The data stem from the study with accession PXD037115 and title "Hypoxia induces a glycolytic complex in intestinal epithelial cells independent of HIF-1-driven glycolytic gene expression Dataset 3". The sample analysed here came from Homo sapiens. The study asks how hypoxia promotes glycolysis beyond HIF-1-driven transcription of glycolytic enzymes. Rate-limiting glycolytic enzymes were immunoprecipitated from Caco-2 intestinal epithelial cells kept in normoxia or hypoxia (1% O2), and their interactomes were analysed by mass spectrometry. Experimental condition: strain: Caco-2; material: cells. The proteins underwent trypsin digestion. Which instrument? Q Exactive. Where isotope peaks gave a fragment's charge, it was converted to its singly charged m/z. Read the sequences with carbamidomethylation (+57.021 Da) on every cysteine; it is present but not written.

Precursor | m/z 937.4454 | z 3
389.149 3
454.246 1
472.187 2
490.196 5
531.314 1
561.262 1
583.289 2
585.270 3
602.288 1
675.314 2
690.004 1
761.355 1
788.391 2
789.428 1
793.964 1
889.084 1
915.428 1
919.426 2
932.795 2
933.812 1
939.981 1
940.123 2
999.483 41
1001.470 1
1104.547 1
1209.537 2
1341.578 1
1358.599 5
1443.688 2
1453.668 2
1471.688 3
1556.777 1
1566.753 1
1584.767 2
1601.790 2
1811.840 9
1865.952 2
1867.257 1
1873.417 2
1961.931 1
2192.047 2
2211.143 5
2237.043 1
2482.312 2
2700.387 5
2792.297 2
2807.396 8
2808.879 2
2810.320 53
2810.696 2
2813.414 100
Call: unidentified